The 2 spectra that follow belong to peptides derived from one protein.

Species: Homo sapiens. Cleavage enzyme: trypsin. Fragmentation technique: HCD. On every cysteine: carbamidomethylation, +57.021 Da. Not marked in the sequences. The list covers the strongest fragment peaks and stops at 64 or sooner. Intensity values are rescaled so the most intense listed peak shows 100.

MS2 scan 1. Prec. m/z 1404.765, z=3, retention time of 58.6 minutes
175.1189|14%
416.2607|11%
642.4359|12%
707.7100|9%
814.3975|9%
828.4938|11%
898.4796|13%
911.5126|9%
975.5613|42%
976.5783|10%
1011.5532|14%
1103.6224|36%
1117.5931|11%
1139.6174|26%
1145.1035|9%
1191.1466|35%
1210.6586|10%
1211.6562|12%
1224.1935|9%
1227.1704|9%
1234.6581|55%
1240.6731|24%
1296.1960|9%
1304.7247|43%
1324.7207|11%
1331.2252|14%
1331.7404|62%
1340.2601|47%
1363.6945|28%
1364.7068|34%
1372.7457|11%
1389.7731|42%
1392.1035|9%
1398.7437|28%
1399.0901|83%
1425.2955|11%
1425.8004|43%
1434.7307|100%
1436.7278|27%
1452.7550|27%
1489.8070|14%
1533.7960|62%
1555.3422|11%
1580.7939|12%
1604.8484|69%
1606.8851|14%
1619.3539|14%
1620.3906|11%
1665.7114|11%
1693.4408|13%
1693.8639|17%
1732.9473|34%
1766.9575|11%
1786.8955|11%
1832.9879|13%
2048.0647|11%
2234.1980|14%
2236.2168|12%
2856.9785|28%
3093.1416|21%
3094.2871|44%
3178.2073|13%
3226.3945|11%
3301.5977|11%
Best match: LNENAISRLQANQKSVLVSVSEVKAVAEMQFGELLAAVR
Estimated confidence: confident
Could also be: -
Fragment assignments: 175.1189: y1 | 416.2607: y4 | 642.4359: y6 | 828.4938: y8 | 898.4796: b8 | 975.5613: y9 | 1011.5532: b9 | 1103.6224: y10 | 1117.5931: y21^2 | 1139.6174: b10 | 1191.1466: b22^2 | 1210.6586: b11 | 1211.6562: b11+i | 1234.6581: y11 | 1240.6731: b23^2 | 1296.1960: b24-NH3^2 | 1304.7247: b24^2 | 1324.7207: b12 | 1331.2252: b25-H2O^2 | 1331.7404: b25-NH3^2 | 1340.2601: b25^2 | 1363.6945: y12 | 1364.7068: y12+i | 1389.7731: b26^2 | 1398.7437: p-H2O^3 | 1399.0901: p-NH3^3 | 1425.2955: b27^2 | 1434.7307: y13 | 1452.7550: b13 | 1489.8070: b28^2 | 1533.7960: y14 | 1555.3422: b29^2 | 1604.8484: y15 | 1619.3539: b30^2 | 1732.9473: y16 | 1766.9575: b16 | 2048.0647: y19 | 2234.1980: y21

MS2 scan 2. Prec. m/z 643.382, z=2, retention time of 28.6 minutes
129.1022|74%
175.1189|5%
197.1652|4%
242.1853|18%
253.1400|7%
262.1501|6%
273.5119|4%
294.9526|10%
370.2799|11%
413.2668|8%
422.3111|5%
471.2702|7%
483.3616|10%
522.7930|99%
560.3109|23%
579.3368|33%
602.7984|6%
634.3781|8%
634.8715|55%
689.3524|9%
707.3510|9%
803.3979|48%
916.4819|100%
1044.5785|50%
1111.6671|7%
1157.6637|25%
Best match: KLKLNENAISR
Estimated confidence: confident
Could also be: -
Fragment assignments: 175.1189: y1 | 242.1853: b2 | 262.1501: y2 | 370.2799: b3 | 483.3616: b4 | 522.7930: y9^2 | 560.3109: y5 | 579.3368: y10^2 | 634.3781: p-H2O^2 | 634.8715: p-NH3^2 | 689.3524: y6 | 803.3979: y7 | 916.4819: y8 | 1044.5785: y9 | 1157.6637: y10

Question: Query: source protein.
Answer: Tripartite motif-containing protein 16 (TRIM16, O95361).

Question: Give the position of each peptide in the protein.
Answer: KLKLNENAISR (186-196), LNENAISRLQANQKSVLVSVSEVKAVAEMQFGELLAAVR (189-227).

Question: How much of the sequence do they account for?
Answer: Coverage by residue: 42 of 564 (7%).